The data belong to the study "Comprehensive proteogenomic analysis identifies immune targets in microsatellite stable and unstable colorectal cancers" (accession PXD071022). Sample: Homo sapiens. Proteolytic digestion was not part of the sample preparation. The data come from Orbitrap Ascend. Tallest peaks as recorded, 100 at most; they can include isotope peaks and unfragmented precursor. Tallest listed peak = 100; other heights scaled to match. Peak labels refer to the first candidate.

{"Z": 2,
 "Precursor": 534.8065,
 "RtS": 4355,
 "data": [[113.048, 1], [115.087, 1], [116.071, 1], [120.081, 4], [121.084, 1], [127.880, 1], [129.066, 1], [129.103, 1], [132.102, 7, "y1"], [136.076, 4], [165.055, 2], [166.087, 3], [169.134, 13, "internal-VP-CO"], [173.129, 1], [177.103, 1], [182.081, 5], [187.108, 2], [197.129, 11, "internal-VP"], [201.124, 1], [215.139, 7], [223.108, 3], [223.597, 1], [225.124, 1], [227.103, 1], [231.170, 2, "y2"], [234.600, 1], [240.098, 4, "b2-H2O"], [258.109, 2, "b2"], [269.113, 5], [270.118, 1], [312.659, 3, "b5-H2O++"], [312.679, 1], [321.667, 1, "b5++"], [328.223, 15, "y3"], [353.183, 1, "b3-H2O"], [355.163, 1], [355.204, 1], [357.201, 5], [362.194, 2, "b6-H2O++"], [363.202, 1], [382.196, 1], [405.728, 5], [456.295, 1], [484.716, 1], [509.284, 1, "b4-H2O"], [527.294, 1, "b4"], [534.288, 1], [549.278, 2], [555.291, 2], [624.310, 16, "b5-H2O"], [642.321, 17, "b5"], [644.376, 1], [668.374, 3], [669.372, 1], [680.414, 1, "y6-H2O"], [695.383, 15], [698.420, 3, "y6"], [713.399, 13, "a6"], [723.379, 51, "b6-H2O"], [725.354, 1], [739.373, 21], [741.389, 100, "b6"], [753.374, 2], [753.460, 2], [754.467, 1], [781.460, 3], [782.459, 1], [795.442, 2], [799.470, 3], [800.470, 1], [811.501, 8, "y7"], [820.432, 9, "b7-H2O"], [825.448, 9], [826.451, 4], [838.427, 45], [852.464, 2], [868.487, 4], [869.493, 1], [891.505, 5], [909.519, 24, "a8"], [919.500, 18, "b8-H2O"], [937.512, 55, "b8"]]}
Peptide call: EQIRDVPVL
Chance of being right: 99%
Competing matches: none
Modified residues: none; Formula: C47H81N13O15; Monoisotopic mass: 1067.5975 Da; Precursor error: +0.9 ppm; Intensity explained: 66%; Backbone bonds with an ion: 7 of 8; Species: Homo sapiens; Order not shown by the fragments: E1-Q2